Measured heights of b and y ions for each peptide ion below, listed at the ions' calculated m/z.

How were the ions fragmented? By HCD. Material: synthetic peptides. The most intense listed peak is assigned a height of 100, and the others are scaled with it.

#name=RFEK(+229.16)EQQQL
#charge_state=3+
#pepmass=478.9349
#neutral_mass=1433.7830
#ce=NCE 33
132.10 / 14 y_1
260.16 / 4 y_2
304.18 / 7 b_2
395.74 / 49 b_4++
433.22 / 8 b_3
460.26 / 82 b_5++
516.28 / 3 y_4
524.29 / 100 b_6++
566.31 / 4 y_7++
588.32 / 73 b_7++
652.35 / 29 b_8++
1047.58 / 1 b_6
//

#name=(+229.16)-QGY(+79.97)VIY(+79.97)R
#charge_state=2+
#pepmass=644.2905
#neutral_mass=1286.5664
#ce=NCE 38
175.12 / 100 y_1
358.23 / 46 b_1
415.25 / 17 b_2
418.15 / 38 y_2
531.23 / 10 y_3
630.30 / 21 y_4
658.28 / 29 b_3
757.35 / 54 b_4
870.43 / 45 b_5
873.33 / 5 y_5
930.35 / 30 y_6
1113.46 / 22 b_6
//

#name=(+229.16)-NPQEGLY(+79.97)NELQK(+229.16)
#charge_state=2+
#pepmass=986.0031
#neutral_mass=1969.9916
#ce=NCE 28
344.21 / 100 b_1
376.28 / 27 y_1
441.27 / 3 b_2
504.33 / 13 y_2
569.32 / 14 b_3
617.42 / 12 y_3
698.37 / 35 b_4
746.46 / 3 y_4
755.39 / 3 b_5
814.40 / 32 y_11++
860.50 / 4 y_5
868.47 / 6 b_6
1103.53 / 4 y_6
1111.50 / 3 b_7
1216.62 / 1 y_7
1225.55 / 1 b_8
1273.64 / 12 y_8
1354.59 / 2 b_9
1402.68 / 2 y_9
1467.67 / 1 b_10
1595.73 / 2 b_11
1627.79 / 8 y_11
//

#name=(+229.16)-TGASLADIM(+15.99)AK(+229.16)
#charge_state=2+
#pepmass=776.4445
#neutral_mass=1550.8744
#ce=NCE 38
331.22 / 25 b_1
376.28 / 39 y_1
388.24 / 18 b_2
447.31 / 35 y_2
459.28 / 30 b_3
546.31 / 39 b_4
547.31 / 5 y_8++
594.35 / 6 y_3
659.39 / 32 b_5
707.43 / 10 y_4
730.43 / 25 b_6
822.46 / 5 y_5
845.46 / 100 b_7
893.50 / 4 y_6
958.54 / 25 b_8
1105.58 / 4 b_9
1176.61 / 2 b_10
//

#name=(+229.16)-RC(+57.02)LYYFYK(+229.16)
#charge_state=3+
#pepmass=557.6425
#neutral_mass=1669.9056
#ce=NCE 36
193.64 / 5 b_1++
270.17 / 3 y_2++
273.65 / 15 b_2++
330.20 / 15 b_3++
343.71 / 3 y_3++
376.28 / 71 y_1
386.27 / 5 b_1
411.73 / 38 b_4++
493.26 / 39 b_5++
539.34 / 100 y_2
546.30 / 2 b_2
566.79 / 23 b_6++
648.33 / 7 b_7++
659.39 / 7 b_3
686.41 / 70 y_3
822.45 / 20 b_4
849.47 / 33 y_4
985.51 / 17 b_5
1012.53 / 8 y_5
1125.62 / 3 y_6
1132.58 / 10 b_6
1285.65 / 3 y_7
1295.64 / 4 b_7
//

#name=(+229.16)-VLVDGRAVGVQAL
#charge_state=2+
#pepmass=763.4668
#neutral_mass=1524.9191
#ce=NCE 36
132.10 / 16 y_1
203.14 / 9 y_2
329.24 / 100 b_1
331.20 / 9 y_3
435.27 / 19 b_6++
442.32 / 46 b_2
470.79 / 6 b_7++
520.33 / 7 b_8++
541.39 / 19 b_3
548.84 / 12 b_9++
586.36 / 2 y_6
656.42 / 60 b_4
662.40 / 71 b_11++
813.49 / 1 y_8
869.54 / 2 b_6
870.52 / 65 y_9
985.54 / 11 y_10
1039.65 / 4 b_8
1084.61 / 17 y_11
1096.67 / 2 b_9
1195.74 / 4 b_10
1197.69 / 32 y_12
1323.79 / 1 b_11
//

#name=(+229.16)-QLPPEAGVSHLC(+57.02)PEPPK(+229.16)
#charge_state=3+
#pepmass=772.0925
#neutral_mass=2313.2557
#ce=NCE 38
237.17 / 1 y_2++
285.69 / 9 y_3++
358.23 / 39 b_1
376.28 / 54 y_1
471.31 / 49 b_2
473.33 / 27 y_2
568.37 / 5 b_3
570.38 / 100 y_3
603.83 / 2 y_8++
623.34 / 13 b_10++
679.89 / 6 b_11++
699.42 / 4 y_4
759.90 / 4 b_12++
760.91 / 1 y_12++
794.46 / 10 b_5
796.48 / 19 y_5
865.50 / 8 b_6
872.95 / 1 b_14++
873.96 / 1 y_14++
922.52 / 18 b_7
956.51 / 10 y_6
1021.59 / 10 b_8
1069.59 / 3 y_7
1108.62 / 17 b_9
//

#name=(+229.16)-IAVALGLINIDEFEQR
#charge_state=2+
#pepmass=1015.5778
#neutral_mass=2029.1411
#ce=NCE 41
175.12 / 29 y_1
303.18 / 48 y_2
343.25 / 74 b_1
414.29 / 100 b_2
432.22 / 4 y_3
513.36 / 60 b_3
579.29 / 19 y_4
584.40 / 50 b_4
697.48 / 16 b_5
708.33 / 50 y_5
754.50 / 32 b_6
823.36 / 5 y_6
867.59 / 15 b_7
936.44 / 3 y_7
980.67 / 4 b_8
1050.49 / 4 y_8
1094.71 / 3 b_9
1163.57 / 4 y_9
1276.65 / 2 y_10
1333.67 / 6 y_11
1446.76 / 2 y_12
1517.80 / 3 y_13
1616.86 / 1 y_14
1687.90 / 1 y_15
//

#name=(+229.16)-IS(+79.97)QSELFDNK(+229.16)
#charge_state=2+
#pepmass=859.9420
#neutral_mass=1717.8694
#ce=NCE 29
343.25 / 36 b_1
376.28 / 22 y_1
490.32 / 100 y_2
510.25 / 7 b_2
605.35 / 15 y_3
638.31 / 2 b_3
725.34 / 2 b_4
752.41 / 18 y_4
854.39 / 5 b_5
865.50 / 18 y_5
967.47 / 4 b_6
994.54 / 6 y_6
1081.57 / 14 y_7
1114.54 / 3 b_7
1209.63 / 12 y_8
1229.57 / 10 b_8
//